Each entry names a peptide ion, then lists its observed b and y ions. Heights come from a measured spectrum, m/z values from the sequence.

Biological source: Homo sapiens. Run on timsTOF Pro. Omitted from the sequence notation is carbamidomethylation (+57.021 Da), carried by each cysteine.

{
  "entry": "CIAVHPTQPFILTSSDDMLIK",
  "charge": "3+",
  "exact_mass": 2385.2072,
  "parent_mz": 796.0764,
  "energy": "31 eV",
  "MZ": [274.122, 345.159, 373.281, 454.226, 502.753, 504.321, 505.247, 561.789, 576.287, 581.286, 619.348, 632.829, 689.371, 734.375, 739.895, 740.392, 821.407, 854.945, 907.445, 908.439, 1009.487, 1057.054, 1120.558, 1122.571, 1151.567, 1235.655, 1264.651, 1377.735],
  "intensity": [439, 761, 451, 585, 566, 566, 432, 810, 987, 463, 262, 536, 396, 311, 341, 366, 835, 743, 292, 999, 871, 749, 402, 165, 347, 366, 268, 305],
  "label": ["b2", "b3", "y3", "b8++", "b9++", "y4", "y9++", "y10++", "b10++", "b5", "y5", "b11++", "b12++", "y6", "b13++", "y13++", "y7", "y15++", "b8", "y8", "y9", "y19++", "b20++", "y10", "b10", "y11", "b11", "b12"]
}

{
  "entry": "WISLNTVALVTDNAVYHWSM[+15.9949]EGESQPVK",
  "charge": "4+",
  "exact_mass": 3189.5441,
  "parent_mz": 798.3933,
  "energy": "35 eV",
  "MZ": [300.171, 558.325, 715.377, 814.446, 846.888, 885.483, 1047.465, 1097.000],
  "intensity": [855, 889, 779, 796, 669, 906, 999, 347],
  "label": ["b2", "y5", "b6", "b7", "y14++", "b8", "y18++", "y19++"]
}

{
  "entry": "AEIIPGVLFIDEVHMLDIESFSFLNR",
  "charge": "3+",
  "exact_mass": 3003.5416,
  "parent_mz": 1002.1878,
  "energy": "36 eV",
  "MZ": [314.171, 427.255, 549.314, 636.346, 680.398, 793.482, 946.995, 1033.007, 1241.128, 1289.654, 1346.196, 1608.784],
  "intensity": [999, 834, 554, 834, 345, 560, 554, 280, 474, 891, 597, 187],
  "label": ["b3", "b4", "y4", "y5", "b7", "b8", "b17++", "y17++", "y21++", "y22++", "y23++", "y13"]
}

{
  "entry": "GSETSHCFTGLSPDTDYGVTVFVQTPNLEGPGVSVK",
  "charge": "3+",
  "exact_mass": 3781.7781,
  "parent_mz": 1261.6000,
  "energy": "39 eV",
  "MZ": [333.213, 643.377, 835.959, 846.844, 1197.647, 1260.137, 1293.576, 1325.706, 1571.843],
  "intensity": [649, 275, 999, 687, 418, 81, 343, 269, 450],
  "label": ["y3", "y7", "y16++", "b16++", "y12", "y24++", "b24++", "y13", "y15"]
}

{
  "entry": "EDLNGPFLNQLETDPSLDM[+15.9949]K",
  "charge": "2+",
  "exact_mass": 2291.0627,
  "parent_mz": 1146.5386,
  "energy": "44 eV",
  "MZ": [409.175, 472.204, 522.259, 529.225, 609.291, 706.344, 773.346, 821.371, 886.430, 922.419, 1000.473, 1051.461, 1128.532, 1292.604, 1586.733],
  "intensity": [999, 911, 380, 583, 760, 752, 769, 699, 530, 548, 742, 398, 752, 221, 274],
  "label": ["y3", "b4", "y4", "b5", "y5", "y6", "b7", "y7", "b8", "y8", "b9", "y9", "b10", "y11", "b14"]
}

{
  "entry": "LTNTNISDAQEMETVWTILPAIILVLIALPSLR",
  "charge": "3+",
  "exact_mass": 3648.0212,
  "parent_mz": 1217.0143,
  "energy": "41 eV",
  "MZ": [430.230, 472.288, 585.372, 604.410, 656.409, 657.357, 744.997, 769.493, 859.416, 882.577, 930.453, 981.646, 1058.511, 1094.730, 1187.554, 1207.814, 1318.594, 1447.637, 1488.988],
  "intensity": [484, 412, 999, 377, 433, 484, 390, 454, 279, 287, 274, 467, 167, 90, 232, 257, 261, 47, 47],
  "label": ["b4", "y4", "y5", "y11++", "y6", "b6", "y14++", "y7", "b8", "y8", "b9", "y9", "b10", "y10", "b11", "y11", "b12", "b13", "y14"]
}

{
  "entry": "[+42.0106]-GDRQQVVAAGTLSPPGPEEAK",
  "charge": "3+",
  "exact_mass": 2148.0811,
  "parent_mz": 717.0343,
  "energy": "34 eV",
  "MZ": [363.680, 448.733, 563.286, 563.293, 591.804, 627.285, 663.344, 712.375, 726.353, 727.362, 825.421, 837.434, 896.458, 1024.517, 1024.531, 1025.532, 1125.579, 1182.600],
  "intensity": [531, 459, 521, 124, 478, 401, 282, 43, 291, 526, 335, 163, 999, 363, 110, 378, 105, 301],
  "label": ["b6++", "b8++", "b11++", "y11++", "y12++", "b5", "b13++", "y15++", "b6", "y7", "b7", "b17++", "b8", "b10", "y10", "y20++", "y11", "y12"]
}

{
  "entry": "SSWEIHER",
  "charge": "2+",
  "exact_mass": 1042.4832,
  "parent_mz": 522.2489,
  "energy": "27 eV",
  "MZ": [304.162, 441.220, 490.193, 554.305, 603.277, 683.347, 740.336, 869.379, 869.426],
  "intensity": [734, 718, 500, 663, 757, 570, 999, 648, 578],
  "label": ["y2", "y3", "b4", "y4", "b5", "y5", "b6", "b7", "y6"]
}

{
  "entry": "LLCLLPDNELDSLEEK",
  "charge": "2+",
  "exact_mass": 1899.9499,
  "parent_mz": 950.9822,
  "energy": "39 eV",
  "MZ": [227.175, 387.206, 405.198, 500.290, 518.282, 613.374, 720.341, 833.425, 1068.539, 1288.590],
  "intensity": [533, 386, 420, 999, 353, 432, 319, 290, 147, 290],
  "label": ["b2", "b3", "y3", "b4", "y4", "b5", "y6", "y7", "b9", "y11"]
}

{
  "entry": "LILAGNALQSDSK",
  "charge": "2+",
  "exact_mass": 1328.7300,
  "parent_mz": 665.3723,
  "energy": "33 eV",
  "MZ": [227.175, 340.259, 411.297, 436.204, 468.318, 564.262, 582.361, 653.398, 677.346, 748.384, 862.427, 919.448, 990.485, 1103.569],
  "intensity": [300, 480, 60, 557, 207, 999, 240, 55, 715, 562, 360, 617, 759, 759],
  "label": ["b2", "b3", "b4", "y4", "b5", "y5", "b6", "b7", "y6", "y7", "y8", "y9", "y10", "y11"]
}

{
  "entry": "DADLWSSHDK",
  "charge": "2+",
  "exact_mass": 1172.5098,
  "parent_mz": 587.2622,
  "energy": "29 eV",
  "MZ": [302.098, 399.199, 415.182, 486.231, 573.263, 601.262, 688.294, 759.342, 872.426, 987.453, 1027.412],
  "intensity": [984, 250, 530, 590, 954, 885, 310, 999, 855, 560, 477],
  "label": ["b3", "y3", "b4", "y4", "y5", "b5", "b6", "y6", "y7", "y8", "b9"]
}

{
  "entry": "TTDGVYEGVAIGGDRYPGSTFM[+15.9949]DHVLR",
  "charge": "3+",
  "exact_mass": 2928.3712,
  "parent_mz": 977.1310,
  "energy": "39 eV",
  "MZ": [318.130, 375.151, 474.219, 524.330, 637.283, 638.311, 766.325, 823.347, 876.415, 912.428, 922.415, 968.970, 993.452, 1004.489, 1082.534, 1147.055, 1228.587],
  "intensity": [931, 660, 815, 708, 999, 737, 97, 582, 456, 747, 349, 718, 679, 504, 795, 786, 922],
  "label": ["b3", "b4", "b5", "y4", "b6", "y11++", "b7", "b8", "b17++", "y16++", "b9", "y17++", "b10", "y18++", "y20++", "y21++", "y22++"]
}

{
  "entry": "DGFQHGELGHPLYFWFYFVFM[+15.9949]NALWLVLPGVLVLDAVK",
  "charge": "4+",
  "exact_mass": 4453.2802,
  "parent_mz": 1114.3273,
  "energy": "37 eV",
  "MZ": [505.816, 545.329, 562.358, 726.339, 757.482, 856.550, 884.390, 913.572, 941.411, 1010.624, 1047.979, 1078.470, 1121.513, 1123.708, 1222.777, 1335.861, 1467.181],
  "intensity": [533, 788, 549, 383, 660, 377, 361, 422, 999, 494, 455, 178, 572, 150, 466, 150, 466],
  "label": ["y10++", "y5", "y11++", "b13++", "y7", "y8", "b8", "y9", "b9", "y10", "b17++", "b10", "b18++", "y11", "y12", "y13", "b24++"]
}